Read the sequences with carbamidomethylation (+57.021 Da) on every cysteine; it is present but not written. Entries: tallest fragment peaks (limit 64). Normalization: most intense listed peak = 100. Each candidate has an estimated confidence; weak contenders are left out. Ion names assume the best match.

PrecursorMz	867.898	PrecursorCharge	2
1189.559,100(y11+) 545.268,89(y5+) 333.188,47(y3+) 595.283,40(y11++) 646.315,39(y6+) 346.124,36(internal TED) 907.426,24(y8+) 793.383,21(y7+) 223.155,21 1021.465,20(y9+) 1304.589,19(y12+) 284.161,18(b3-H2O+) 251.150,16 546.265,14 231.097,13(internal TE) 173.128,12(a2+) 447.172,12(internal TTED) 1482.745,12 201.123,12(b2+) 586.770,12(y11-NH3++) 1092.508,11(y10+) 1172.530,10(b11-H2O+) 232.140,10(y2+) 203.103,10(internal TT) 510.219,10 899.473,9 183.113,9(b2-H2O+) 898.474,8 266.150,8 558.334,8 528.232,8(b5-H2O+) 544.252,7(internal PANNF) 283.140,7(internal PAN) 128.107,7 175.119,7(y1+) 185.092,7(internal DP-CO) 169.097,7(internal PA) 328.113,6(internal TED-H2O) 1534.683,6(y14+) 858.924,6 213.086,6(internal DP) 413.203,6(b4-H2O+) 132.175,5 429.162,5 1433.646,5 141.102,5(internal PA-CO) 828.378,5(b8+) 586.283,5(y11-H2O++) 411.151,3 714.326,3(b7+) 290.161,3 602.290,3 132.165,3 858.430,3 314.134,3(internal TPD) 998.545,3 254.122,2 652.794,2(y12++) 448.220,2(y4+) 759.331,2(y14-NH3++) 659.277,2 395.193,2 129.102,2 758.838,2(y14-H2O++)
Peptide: VTTEDPANNFTPDTGR
Estimated confidence: almost certain
Bond coverage: 13 of 15 | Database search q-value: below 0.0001 | Residues whose order the peaks leave open: V1-T2, T3-E4

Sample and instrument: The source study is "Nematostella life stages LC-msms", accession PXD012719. The analysed material came from Nematostella vectensis. Enzyme: trypsin. MS2 spectra: HCD, acquired on Q Exactive.